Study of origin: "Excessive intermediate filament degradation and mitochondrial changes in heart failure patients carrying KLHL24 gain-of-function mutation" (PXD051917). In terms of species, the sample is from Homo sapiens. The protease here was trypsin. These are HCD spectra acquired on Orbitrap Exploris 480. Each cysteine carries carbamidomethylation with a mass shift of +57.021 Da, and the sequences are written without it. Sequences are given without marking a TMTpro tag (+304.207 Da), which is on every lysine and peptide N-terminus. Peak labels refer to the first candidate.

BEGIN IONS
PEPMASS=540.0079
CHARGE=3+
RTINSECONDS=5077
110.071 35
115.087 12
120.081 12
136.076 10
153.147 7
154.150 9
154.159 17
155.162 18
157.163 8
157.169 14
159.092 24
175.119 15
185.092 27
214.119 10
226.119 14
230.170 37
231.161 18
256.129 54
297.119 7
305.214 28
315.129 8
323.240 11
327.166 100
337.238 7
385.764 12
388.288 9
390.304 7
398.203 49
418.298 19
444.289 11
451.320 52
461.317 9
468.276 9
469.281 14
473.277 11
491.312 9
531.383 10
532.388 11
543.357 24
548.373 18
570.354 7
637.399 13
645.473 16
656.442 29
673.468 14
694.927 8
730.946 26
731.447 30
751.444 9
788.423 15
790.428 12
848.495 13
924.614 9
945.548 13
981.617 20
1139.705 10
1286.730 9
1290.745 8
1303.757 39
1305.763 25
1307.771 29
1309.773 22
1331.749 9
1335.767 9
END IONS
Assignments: [(451.320, "y1 +K"), (637.399, "y2 +W"), (751.444, "y3 +N"), (848.495, "y4 +P"), (945.548, "y5 +P"), (473.277, "y5(2+)"), (461.317, "b1 +R"), (231.161, "b1(2+)"), (673.468, "b3 +VL"), (337.238, "b3(2+)"), (385.764, "b4(2+) +P"), (981.617, "b6 +PN"), (491.312, "b6(2+)"), (543.357, "b2-NH3"), (656.442, "b3-NH3"), (532.388, "a2"), (645.473, "a3"), (159.092, "Imm-W"), (305.214, "whole tag")]
Proposed peptide: RVLPPNWK - 0.99
Elemental formula: C64[13C]14H126N16[15N]4O16
Theoretical neutral mass: 1617.0012 Da
Mass error: +0.4 ppm
Explained intensity: 29%
Protein match: Small ribosomal subunit protein uS15 (RPS13, P62277)
Order taken from the database: V2-L3